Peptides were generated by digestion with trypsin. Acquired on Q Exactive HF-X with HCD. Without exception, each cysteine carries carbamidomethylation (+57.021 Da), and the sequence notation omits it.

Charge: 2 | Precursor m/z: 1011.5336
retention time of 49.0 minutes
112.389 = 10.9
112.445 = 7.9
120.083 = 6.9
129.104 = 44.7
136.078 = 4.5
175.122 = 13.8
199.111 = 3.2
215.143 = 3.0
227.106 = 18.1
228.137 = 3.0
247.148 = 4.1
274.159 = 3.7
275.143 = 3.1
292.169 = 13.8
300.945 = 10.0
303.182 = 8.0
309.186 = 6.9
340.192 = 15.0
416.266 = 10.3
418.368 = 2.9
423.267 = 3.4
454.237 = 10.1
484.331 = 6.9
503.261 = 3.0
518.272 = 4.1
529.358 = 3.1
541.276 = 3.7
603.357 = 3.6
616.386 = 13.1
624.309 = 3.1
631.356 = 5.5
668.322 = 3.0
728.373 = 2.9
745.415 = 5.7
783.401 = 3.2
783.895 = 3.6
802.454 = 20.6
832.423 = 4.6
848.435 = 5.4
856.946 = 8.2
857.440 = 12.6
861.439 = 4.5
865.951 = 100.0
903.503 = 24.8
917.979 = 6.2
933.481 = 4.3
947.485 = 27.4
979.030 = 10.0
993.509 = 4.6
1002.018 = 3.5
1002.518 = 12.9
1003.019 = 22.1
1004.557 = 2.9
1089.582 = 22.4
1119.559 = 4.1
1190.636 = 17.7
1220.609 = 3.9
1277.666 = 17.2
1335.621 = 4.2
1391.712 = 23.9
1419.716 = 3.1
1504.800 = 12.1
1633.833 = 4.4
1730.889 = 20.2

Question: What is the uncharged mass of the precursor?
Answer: 2021.053 Da, the result of (m/z minus 1.00728) times 2.

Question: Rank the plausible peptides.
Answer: KYPELNSTWTGESIIQR
Certainty: confident, 99%
Alternatives: none

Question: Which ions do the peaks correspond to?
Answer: 865.951 y15^2 | 947.485 y16^2 | 903.503 y8 | 1391.712 y12 | 1089.582 y9 | 1003.019 p-17^2 | 802.454 y7 | 1730.889 y15 | 227.106 internal PE | 1190.636 y10 | 1277.666 y11 | 340.192 internal PEL | 292.169 b2 | 175.122 y1 | 616.386 y5 | 1002.518 p-18^2 | 857.440 y15-17^2 | 1504.800 y13 | 416.266 y3 | 454.237 internal PELN | 856.946 y15-18^2 | 303.182 y2 | 631.356 b5 | 832.423 b7 | 136.078 immonium Y | 1633.833 y14 | 933.481 b8 | 518.272 b4 | 1119.559 b9 | 1220.609 b10 | 274.159 b2-18 | 603.357 a5 | 199.111 internal PE-28 | 529.358 y4 | 275.143 b2-17 | 228.137 internal LN | 728.373 b6-17

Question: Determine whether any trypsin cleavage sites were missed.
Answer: No cut occurred after K1, so the count is 1.